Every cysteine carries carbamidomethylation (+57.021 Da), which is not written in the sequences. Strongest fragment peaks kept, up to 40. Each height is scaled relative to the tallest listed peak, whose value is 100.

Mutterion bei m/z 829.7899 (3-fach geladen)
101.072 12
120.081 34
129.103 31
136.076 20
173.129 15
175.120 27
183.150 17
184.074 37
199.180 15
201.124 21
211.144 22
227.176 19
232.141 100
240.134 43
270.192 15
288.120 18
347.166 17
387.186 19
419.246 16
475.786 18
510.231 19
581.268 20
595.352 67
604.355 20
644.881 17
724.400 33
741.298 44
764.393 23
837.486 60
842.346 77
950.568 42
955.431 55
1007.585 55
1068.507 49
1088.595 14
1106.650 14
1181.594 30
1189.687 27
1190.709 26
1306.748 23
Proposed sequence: RIPIDELLGVTVILLTCAYDGR (confidence 0.99)
Modifications: only the fixed ones; Monoisotopic mass: 2486.3567 Da; Precursor mass error: -3.5 ppm; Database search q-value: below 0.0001; Measured neutral mass: 2486.348 Da; Order not shown by the fragments: R1-I2, P3-D5
Labelled peaks:
- 136.076: imm. Y
- 173.129: internal-VT-CO
- 175.120: y1
- 183.150: internal-IP-CO
- 199.180: internal-LL-CO
- 201.124: internal-VT
- 211.144: internal-IP
- 227.176: internal-LL
- 232.141: y2
- 270.192: b2
- 347.166: y3
- 419.246: b7++
- 475.786: b8++
- 510.231: y4
- 581.268: y5
- 595.352: b5
- 604.355: b11++
- 644.881: b12-H2O++
- 724.400: b6
- 741.298: y6
- 837.486: b7
- 842.346: y7
- 950.568: b8
- 955.431: y8
- 1007.585: b9
- 1068.507: y9
- 1106.650: b10
- 1181.594: y10
- 1189.687: b11-H2O

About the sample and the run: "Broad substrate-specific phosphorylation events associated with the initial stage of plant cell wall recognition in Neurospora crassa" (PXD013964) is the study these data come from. Species sampled: Neurospora crassa. Enzymatic digestion was performed using trypsin. Which instrument? Q Exactive.